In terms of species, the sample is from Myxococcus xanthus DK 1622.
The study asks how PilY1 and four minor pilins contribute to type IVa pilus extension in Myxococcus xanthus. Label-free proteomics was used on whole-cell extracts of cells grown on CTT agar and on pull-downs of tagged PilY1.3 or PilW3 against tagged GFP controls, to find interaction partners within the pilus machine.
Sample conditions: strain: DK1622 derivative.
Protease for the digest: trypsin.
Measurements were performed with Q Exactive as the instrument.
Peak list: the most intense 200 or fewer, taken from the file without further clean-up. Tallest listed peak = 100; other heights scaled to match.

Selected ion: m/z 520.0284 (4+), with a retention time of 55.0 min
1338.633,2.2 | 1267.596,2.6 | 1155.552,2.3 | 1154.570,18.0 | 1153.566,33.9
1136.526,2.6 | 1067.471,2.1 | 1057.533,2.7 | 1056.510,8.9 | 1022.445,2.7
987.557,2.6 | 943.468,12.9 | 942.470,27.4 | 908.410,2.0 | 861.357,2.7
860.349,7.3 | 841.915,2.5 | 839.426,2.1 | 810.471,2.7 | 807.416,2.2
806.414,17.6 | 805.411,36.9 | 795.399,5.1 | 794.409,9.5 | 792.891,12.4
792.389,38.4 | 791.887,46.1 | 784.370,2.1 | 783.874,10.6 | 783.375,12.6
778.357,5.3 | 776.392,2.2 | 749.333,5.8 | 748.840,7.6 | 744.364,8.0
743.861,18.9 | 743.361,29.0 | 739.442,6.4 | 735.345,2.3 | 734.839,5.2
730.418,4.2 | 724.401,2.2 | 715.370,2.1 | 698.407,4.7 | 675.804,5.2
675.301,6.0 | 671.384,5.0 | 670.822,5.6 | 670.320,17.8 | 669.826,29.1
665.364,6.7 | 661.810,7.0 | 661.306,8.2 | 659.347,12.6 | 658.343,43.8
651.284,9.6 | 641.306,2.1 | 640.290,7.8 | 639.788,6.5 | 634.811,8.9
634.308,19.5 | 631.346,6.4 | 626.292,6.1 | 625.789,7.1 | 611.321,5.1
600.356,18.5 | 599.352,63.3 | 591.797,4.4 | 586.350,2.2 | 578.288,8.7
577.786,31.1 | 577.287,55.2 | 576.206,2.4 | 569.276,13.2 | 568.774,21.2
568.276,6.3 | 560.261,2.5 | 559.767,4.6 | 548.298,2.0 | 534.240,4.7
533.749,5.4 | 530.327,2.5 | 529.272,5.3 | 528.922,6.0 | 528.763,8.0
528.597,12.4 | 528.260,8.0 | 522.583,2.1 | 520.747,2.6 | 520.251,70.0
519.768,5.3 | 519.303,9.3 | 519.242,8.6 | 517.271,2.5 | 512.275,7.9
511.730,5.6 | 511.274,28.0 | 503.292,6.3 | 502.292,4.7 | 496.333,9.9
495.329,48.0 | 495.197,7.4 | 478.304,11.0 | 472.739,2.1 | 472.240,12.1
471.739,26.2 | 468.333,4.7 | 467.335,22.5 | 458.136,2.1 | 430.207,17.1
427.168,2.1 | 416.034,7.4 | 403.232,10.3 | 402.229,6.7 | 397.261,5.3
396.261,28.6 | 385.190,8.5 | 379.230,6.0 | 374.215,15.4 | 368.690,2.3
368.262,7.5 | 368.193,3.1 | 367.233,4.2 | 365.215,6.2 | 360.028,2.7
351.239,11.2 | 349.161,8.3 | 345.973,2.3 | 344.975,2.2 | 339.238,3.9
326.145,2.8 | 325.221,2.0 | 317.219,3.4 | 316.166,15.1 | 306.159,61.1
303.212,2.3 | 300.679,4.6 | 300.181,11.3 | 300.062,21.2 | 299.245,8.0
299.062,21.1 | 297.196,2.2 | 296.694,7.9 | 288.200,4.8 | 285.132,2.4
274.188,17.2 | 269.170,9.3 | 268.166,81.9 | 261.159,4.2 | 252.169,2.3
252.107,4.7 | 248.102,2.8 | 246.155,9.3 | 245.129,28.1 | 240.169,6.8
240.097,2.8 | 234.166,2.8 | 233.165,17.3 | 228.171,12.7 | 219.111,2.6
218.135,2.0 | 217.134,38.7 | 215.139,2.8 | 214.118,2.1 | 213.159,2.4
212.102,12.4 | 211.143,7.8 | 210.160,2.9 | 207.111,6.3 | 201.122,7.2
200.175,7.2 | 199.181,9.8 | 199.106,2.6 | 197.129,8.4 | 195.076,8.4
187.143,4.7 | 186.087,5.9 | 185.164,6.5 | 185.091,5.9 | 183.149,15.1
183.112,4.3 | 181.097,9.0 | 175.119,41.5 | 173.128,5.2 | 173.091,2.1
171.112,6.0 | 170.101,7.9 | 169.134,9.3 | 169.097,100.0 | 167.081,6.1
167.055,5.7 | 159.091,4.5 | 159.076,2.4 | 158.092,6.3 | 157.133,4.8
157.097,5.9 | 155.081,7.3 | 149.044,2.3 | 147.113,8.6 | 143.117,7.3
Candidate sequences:
* KVPAVPFANPNHFFHQAR [near certain]
Formula: C98H141N29O22
Matched intensity: 61%
From protein: Cysteine synthase (MXAN_4171, Q1D4S7)
Measured neutral mass: 2076.084 Da
Order taken from the database: K1-V2
Peak labels:
143.12,internal AV-CO
158.09,y1-NH3
169.10,internal PA
169.13,internal VP-CO
170.10,internal PA isotope
171.11,internal AV
175.12,y1
186.09,internal AN
197.13,internal VP
200.18,a2
210.16,b2-H2O
211.14,b2-NH3
212.10,internal NP
217.13,internal PF-CO
218.14,internal PF-CO isotope
219.11,internal FA
228.17,b2
245.13,internal PF
246.16,y2
252.11,internal NH
268.17,internal VPA
269.17,internal VPA isotope
285.13,internal HF
296.69,b6^2+
297.20,b6^2+ isotope
316.17,internal PFA
325.22,b3
326.15,internal NPN
349.16,internal PNH
367.23,internal VPAV
374.22,y3
379.23,b4-NH3
385.19,y9^3+
396.26,b4
397.26,b4 isotope
430.21,internal PFAN
467.34,a5
471.74,y7^2+
472.24,y7^2+ isotope
472.74,y7^2+ 2nd isotope
478.30,b5-NH3
495.33,b5
496.33,b5 isotope
502.29,b10-H2O^2+
511.27,y4
512.28,y4 isotope
528.26,y13^3+
528.60,y13^3+ isotope
560.26,internal FFHQ
568.77,y9-NH3^2+
569.28,y9-NH3^2+ isotope
577.29,y9^2+
577.79,y9^2+ isotope
578.29,y9^2+ 2nd isotope
611.32,b16^3+
625.79,y10-NH3^2+
626.29,y10-NH3^2+ isotope
634.31,y10^2+
634.81,y10^2+ isotope
641.31,internal PFANPN
658.34,y5
659.35,y5 isotope
669.83,y11^2+
743.36,y12^2+
743.86,y12^2+ isotope
744.36,y12^2+ 2nd isotope
783.38,y13-NH3^2+
783.87,y13-NH3^2+ isotope
784.37,y13-NH3^2+ 2nd isotope
791.89,y13^2+
792.39,y13^2+ isotope
792.89,y13^2+ 2nd isotope
805.41,y6
806.41,y6 isotope
807.42,y6 2nd isotope
942.47,y7
943.47,y7 isotope
1056.51,y8
1153.57,y9
1154.57,y9 isotope